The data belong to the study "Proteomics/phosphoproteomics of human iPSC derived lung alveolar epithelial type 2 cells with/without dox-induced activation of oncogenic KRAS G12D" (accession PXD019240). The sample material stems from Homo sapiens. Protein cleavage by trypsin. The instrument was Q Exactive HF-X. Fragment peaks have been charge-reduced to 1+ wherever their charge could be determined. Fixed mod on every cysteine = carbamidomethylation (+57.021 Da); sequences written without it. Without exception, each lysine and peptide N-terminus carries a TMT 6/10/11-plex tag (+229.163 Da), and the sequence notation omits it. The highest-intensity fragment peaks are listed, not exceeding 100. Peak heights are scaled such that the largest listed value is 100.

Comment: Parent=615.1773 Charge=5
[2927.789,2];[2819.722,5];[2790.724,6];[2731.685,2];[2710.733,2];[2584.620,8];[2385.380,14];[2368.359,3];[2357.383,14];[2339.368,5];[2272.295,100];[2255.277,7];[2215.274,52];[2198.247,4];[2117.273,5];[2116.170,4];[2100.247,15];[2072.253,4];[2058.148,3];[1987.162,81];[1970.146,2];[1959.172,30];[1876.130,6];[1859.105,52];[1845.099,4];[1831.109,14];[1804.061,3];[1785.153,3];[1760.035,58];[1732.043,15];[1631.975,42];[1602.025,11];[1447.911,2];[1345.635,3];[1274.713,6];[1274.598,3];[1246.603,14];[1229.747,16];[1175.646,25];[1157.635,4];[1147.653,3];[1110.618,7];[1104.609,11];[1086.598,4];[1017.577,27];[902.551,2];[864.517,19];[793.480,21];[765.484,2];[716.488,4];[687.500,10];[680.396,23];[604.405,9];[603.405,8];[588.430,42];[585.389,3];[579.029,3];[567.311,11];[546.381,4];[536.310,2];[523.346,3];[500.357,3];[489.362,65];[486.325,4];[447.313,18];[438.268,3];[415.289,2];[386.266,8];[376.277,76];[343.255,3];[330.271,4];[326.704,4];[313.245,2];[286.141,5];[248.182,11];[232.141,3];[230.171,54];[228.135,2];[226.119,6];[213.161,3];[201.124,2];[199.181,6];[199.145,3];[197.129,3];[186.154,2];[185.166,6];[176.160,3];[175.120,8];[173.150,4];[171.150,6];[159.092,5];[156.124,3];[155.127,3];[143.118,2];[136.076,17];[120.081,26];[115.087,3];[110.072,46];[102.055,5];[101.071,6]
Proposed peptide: GKGGSGDSAVKQVQIDGLVVLK
Match probability: 99%
Chemical formula: C125[13C]16H243N31[15N]4O39
Precursor mass error: -0.8 ppm
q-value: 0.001
Protein's organism: Homo sapiens
Observed mass: 3070.850 Da
Peak assignments:
- 2272.295: b17
- 1987.162: b14
- 376.277: y1
- 489.362: y2
- 1760.035: b12
- 230.171: tag ion
- 1859.105: b13
- 2215.274: b16
- 588.430: y3
- 1631.975: b11
- 1959.172: a14
- 1017.577: b7
- 1175.646: b9
- 1732.043: a12
- 2100.247: b15
- 2357.383: a18
- 1831.109: a13
- 2385.380: b18
- 1104.609: b8
- 687.500: y4
- 2255.277: b17-NH3
- 171.150: int VV-CO
- 185.166: int LV-CO
- 101.071: Imm-Q
- 1274.713: b10
- 286.141: int IDG
- 1086.598: b8-H2O
- 2072.253: a15
- 486.325: int KQ
- 1157.635: b9-H2O
- 2198.247: b16-NH3
- 199.145: int VV
- 2368.359: b18-NH3
- 213.161: int LV
- 1147.653: a9
- 228.135: int QV
- 902.551: b6
- 415.289: int KG
- 1970.146: b14-NH3